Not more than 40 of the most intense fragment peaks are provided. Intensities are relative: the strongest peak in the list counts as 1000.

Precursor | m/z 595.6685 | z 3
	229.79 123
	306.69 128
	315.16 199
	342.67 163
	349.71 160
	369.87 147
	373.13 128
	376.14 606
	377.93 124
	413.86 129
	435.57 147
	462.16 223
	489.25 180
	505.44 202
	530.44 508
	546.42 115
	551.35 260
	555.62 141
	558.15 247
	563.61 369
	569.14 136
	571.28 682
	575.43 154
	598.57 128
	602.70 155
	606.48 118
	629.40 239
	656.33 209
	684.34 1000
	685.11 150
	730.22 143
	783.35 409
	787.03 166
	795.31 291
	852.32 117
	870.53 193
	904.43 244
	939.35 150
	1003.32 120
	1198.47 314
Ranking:
- [+229.1629]-NLNLVSSTAS[+79.9663]IK[+229.1629] 0.95
Modified residues: a TMT 6/10/11-plex tag on the N-terminus, phosphorylation on S10 and a TMT 6/10/11-plex tag on K12; Molecular formula: C69[13C]8H136N17[15N]2O26P; Calculated mass: 1783.9851 Da; Intensity explained: 48%; Cleavages seen: 7 of 11; Protein match: Rho GTPase-activating protein 35 (ARHGAP35, Q9NRY4); Organism: Homo sapiens; Observed mass: 1783.984 Da
Matched peaks:
mz,ion
315.16,y4-H3PO4^2
342.67,b4^2
376.14,y1
435.57,b6^2
489.25,y2
551.35,y8^2
571.28,b3
629.40,y4-H3PO4
656.33,y3
684.34,b4
783.35,b5
870.53,b6
904.43,y7-H3PO4

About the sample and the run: The sample analysed here came from Homo sapiens. Recorded for this sample: material: liver biopsy; clinical group: chronic hepatitis C virus infection; treatment: before and after direct-acting antiviral therapy mixed in TMT plex. The instrument was Orbitrap Fusion. MS2 resolution: low (0.5 m/z tolerance).